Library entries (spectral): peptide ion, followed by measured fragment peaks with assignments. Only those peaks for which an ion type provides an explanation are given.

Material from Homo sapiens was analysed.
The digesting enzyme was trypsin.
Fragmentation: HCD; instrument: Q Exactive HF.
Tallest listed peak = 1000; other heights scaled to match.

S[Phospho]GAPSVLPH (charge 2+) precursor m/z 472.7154
(110.072, 435) [immonium H];
(156.077, 275) [y1];
(185.093, 208) [internal PS];
(198.088, 712) [b3-H3PO4];
(225.027, 266) [b2];
(253.130, 1000) [y2];
(284.161, 204) [internal PSV];
(296.065, 392) [b3];
(325.187, 610) [y6²⁺];
(366.214, 139) [y3];
(649.369, 686) [y6]
Posterior probability: 99%

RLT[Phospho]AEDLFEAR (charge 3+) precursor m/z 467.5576
(120.081, 656) [immonium F];
(175.119, 248) [y1];
(246.156, 531) [y2];
(261.638, 123) [y4²⁺];
(270.193, 439) [b2];
(375.199, 735) [y3];
(424.267, 251) [b4-H3PO4];
(522.246, 147) [b4];
(522.268, 1000) [y4];
(553.310, 108) [b5-H3PO4];
(635.352, 171) [y5];
(668.337, 749) [b6-H3PO4];
(766.314, 617) [b6];
(781.421, 131) [b7-H3PO4];
(879.397, 150) [b7]
Posterior probability: 99%